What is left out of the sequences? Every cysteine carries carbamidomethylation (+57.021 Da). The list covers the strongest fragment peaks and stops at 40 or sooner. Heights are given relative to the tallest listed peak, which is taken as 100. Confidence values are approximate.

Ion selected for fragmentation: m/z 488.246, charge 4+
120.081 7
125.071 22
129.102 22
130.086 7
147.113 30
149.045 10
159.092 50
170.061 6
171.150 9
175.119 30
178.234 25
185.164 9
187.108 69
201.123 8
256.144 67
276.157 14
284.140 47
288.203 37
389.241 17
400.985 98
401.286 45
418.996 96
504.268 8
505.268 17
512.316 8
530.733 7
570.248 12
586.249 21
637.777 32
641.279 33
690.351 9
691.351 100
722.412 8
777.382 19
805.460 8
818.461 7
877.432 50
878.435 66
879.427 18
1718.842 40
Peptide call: DVWNHNLHEEFQIIR
Chance of being right: 0.90
Bonds covered: 6 of 14
Observed mass: 1948.955 Da
Order not fixed by the main ion series: D1-L7, H8-E9, F11-Q12
Identified fragments: immonium F 120.081, immonium W 159.092, y1 175.119, a2 187.108, y2 288.203, y3 401.286, y4-NH3 512.316, b10²⁺ 637.777, y6 805.460, b7 879.427, y13-NH3 1718.842

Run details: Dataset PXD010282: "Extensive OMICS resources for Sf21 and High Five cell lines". The study covers Spodoptera frugiperda and Trichoplusia ni. Experimental condition: strain: High Five; material: cells; extract: tryptic peptides, high pH reversed-phase prefractionated; method: MaxQuant Andromeda peak list, HCD FTMS. Proteins were subjected to digestion with trypsin. Charge deconvolution was applied to those fragments whose charge was readable.